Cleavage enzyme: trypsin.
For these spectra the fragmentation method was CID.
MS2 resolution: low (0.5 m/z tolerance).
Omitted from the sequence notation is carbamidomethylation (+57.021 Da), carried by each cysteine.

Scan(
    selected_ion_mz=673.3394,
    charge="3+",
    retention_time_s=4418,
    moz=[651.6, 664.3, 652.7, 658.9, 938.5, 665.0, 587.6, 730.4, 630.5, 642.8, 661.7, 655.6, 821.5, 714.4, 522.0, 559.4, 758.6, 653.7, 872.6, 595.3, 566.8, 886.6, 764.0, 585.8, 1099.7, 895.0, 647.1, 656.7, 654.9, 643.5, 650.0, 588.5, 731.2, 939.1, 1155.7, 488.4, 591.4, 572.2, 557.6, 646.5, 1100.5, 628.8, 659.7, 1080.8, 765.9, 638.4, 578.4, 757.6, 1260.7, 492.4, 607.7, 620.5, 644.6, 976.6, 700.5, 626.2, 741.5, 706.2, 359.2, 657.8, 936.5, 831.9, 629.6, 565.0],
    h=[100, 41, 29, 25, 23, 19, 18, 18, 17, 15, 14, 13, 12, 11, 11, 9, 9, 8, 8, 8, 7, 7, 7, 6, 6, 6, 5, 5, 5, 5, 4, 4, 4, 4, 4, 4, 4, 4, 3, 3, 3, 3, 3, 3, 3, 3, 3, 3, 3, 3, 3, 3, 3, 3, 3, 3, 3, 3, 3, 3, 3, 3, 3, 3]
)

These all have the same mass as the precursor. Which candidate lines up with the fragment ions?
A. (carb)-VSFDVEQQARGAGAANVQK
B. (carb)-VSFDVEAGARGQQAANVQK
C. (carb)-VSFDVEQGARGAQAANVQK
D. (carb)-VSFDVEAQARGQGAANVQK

C

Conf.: fairly confident
Fragment matches:
  488.4 y4
  492.4 b4
  522.0 y10^2
  559.4 y5
  591.4 b5
  595.3 b11^2
  630.5 y6
  650.0 y13^2
  714.4 y14^2
  730.4 b14^2
  741.5 y7-NH3
  758.6 y7
  764.0 y15^2
  821.5 y16^2
  872.6 b17^2
  886.6 y9
  895.0 y17^2
  936.5 b18^2
  938.5 y18^2
  976.6 b9
  1260.7 b12